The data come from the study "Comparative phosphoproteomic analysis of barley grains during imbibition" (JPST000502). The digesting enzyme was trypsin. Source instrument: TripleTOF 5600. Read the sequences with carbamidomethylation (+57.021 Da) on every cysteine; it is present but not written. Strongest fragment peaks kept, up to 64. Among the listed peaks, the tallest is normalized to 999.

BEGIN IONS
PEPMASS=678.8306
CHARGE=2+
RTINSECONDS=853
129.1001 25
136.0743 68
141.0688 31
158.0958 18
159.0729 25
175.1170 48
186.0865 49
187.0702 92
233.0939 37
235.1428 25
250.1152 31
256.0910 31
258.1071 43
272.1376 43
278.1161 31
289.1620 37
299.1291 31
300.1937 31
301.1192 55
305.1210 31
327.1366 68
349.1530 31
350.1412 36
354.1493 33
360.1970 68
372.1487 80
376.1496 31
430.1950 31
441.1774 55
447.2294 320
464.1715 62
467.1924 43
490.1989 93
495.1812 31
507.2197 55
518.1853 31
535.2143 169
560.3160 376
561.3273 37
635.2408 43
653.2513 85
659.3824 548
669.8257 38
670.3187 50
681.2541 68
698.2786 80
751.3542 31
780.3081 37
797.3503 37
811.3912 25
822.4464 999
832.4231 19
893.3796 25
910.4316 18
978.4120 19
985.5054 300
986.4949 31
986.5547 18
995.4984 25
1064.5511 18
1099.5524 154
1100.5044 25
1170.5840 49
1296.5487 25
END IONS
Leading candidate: ADANYYVLSANR
Confidence in the match: 0.99
Chemical formula: C59H89N17O20 | Theoretical neutral mass: 1355.6470 Da | Share of listed intensity explained: 77% | Cleavages seen: 10 of 11 | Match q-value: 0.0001 | Measured neutral mass: 1355.647 Da | Residues whose order the peaks leave open: A1-D2
Marked peaks:
mz,ion
175.12,y1
289.16,y2
360.20,y3
447.23,y4
560.32,y5
659.38,y6
822.45,y7
985.51,y8
1099.55,y9
1170.58,y10
187.07,b2
258.11,b3
372.15,b4
535.21,b5
698.28,b6
797.35,b7
910.43,b8
272.14,y2-NH3
518.19,b5-NH3
681.25,b6-NH3
780.31,b7-NH3
507.22,a5
669.83,prec-H2O^2
670.32,prec-NH3^2
186.09,AN internal
300.19,VLS internal
349.15,ANY internal
441.18,NYY internal
136.07,Y immonium